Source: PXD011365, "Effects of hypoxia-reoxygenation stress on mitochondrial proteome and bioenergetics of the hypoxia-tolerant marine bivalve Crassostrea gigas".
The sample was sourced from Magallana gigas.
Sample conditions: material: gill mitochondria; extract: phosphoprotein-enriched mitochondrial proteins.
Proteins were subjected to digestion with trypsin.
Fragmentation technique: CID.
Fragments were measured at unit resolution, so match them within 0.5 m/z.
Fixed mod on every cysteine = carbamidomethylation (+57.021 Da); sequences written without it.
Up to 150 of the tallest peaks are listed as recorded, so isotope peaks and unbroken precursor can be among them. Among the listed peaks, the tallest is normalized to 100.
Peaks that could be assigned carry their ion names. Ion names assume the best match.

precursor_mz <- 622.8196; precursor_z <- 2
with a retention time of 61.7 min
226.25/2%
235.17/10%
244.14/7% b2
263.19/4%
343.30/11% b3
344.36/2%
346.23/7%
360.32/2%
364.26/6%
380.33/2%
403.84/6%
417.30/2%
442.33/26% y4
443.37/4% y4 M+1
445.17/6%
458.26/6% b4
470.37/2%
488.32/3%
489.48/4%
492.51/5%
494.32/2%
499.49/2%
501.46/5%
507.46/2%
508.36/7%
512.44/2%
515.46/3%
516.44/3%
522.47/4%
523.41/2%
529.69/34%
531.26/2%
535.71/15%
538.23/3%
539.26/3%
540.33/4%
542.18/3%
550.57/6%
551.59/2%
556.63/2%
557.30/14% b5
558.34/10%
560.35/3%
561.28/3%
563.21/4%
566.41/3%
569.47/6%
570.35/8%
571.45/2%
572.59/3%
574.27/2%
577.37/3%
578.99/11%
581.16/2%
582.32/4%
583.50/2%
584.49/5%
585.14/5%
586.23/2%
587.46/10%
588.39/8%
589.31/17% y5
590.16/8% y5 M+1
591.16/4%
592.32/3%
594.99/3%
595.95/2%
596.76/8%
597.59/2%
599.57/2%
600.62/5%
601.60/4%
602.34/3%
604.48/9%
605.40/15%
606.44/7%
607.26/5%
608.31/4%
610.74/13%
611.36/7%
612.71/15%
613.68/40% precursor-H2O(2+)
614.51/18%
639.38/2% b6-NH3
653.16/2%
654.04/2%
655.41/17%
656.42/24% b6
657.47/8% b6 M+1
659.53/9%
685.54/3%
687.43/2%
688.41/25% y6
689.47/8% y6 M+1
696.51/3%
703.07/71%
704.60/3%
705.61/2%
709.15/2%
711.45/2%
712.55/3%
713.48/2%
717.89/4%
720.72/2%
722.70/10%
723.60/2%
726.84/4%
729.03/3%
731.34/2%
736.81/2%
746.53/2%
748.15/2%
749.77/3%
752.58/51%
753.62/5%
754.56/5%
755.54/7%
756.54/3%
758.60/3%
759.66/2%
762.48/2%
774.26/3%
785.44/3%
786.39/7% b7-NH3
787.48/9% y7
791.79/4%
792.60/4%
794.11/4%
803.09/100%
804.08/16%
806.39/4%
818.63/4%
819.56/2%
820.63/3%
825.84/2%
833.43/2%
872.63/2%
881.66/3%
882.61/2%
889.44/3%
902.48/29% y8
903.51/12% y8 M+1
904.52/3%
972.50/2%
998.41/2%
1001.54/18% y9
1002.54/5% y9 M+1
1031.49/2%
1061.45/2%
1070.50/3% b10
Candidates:
#1 NEVDVVM[Oxidation]PGLR (prob. 99%)
Formula: C52H89N15O18S
Error: +1.3 ppm
Share of listed intensity explained: 26%
Bond coverage: 7 of 10
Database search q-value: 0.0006